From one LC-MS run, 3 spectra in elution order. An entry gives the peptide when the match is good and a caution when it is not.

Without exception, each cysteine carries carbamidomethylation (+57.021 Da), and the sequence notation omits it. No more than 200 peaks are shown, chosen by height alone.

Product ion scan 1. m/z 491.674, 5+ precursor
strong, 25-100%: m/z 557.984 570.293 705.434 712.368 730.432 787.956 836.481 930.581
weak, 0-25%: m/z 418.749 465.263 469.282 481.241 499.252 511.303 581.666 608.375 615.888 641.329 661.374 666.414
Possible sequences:
1) KDSPAAAAAPDGATATKPKPPPIGPK, probability 0.90
Explained peaks: y6 at 608.38; y7 at 705.43; y9 at 930.58; y12++ at 615.89; y13++ at 666.41; y15++ at 730.43; y16++ at 787.96; y17++ at 836.48; y17+++ at 557.98; y18+++ at 581.67; b5 at 499.25; b6 at 570.29; b7 at 641.33; b8 at 712.37; b5-H2O at 481.24

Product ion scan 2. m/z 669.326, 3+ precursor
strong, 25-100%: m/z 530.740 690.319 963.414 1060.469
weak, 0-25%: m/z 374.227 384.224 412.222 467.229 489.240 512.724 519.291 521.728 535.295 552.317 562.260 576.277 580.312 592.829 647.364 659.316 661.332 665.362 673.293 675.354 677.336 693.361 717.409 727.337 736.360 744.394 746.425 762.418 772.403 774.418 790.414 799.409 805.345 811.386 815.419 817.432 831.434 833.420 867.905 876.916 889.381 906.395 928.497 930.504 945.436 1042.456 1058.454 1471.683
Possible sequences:
1) VGPP(+15.99)PAPSGGLPGTDNSDQAR, probability 0.30
2) VGPPP(+15.99)APSGGLPGTDNSDQAR, probability 0.30
3) VGPPPAP(+15.99)SGGLPGTDNSDQAR, probability 0.05
Positional isomers that this scan does not fully resolve.
Explained peaks (best match): y4 at 489.24; y5 at 576.28; y6 at 690.32; y7 at 805.35; y8 at 906.40; y9 at 963.41; y10 at 1060.47; y10++ at 530.74; y15 at 1471.68; y18++ at 876.92; b6 at 535.30; b10 at 833.42; y6-NH3 at 673.29; y10-H2O at 1042.46; y10-H2O++ at 521.73; y15-H2O++ at 727.34; y17-H2O++ at 811.39; y18-H2O++ at 867.91; y20-NH3++ at 945.44; b11-H2O at 928.50; internal PSGGL at 412.22; internal PAPSGG at 467.23

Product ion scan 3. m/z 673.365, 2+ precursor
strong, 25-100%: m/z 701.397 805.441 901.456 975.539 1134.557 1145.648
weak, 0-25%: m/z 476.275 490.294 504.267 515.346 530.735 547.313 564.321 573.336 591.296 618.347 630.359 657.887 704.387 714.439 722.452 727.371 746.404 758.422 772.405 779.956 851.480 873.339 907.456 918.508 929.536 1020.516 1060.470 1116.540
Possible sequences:
1) AEGLGLTLS(+27.99)SLEK, probability 0.50
2) AEGLGLTLSS(+27.99)LEK, probability 0.35
Positional isomers that this scan does not fully resolve.
Explained peaks (best match): y4 at 476.28; y5 at 591.30; y6 at 704.39; y7 at 805.44; y8 at 918.51; y9 at 975.54; y11 at 1145.65; y11++ at 573.34; y11-H2O++ at 564.32

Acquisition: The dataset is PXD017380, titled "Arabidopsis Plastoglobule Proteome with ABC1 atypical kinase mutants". The sample material stems from Arabidopsis thaliana. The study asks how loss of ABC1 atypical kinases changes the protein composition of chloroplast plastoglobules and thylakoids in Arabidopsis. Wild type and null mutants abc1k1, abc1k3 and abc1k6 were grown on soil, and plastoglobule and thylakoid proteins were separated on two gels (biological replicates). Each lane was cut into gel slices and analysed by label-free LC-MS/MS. The peptides result from digestion with trypsin. Recorded on Q Exactive.